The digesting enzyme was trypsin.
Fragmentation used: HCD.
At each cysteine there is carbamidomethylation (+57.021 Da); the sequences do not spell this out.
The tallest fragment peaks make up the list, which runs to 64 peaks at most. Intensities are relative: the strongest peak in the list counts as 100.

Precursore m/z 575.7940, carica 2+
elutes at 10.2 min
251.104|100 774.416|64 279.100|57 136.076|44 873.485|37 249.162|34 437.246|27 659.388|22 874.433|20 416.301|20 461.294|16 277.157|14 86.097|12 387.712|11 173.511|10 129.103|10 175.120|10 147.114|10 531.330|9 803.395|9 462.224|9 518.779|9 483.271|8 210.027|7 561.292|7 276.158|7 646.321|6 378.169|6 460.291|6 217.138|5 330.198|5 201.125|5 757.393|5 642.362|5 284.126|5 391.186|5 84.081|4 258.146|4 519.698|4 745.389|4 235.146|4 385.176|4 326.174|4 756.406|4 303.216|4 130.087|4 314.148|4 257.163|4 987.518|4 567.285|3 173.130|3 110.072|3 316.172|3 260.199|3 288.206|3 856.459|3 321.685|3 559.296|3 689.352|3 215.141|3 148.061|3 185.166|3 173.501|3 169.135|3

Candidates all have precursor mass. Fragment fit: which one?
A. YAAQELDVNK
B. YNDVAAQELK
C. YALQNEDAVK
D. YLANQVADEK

Final answer: D, YLANQVADEK.

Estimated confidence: 99%
What each peak is:
- 147.114: y1
- 276.158: y2
- 391.186: y3
- 462.224: y4
- 561.292: y5
- 689.352: y6
- 803.395: y7
- 874.433: y8
- 987.518: y9
- 277.157: b2
- 129.103: y1-H2O
- 130.087: y1-NH3
- 258.146: y2-H2O
- 249.162: a2
- 567.285: precursor-NH3++
- 314.148: int ANQ
- 84.081: K-NH3 immonium
- 86.097: L/I immonium
- 136.076: Y immonium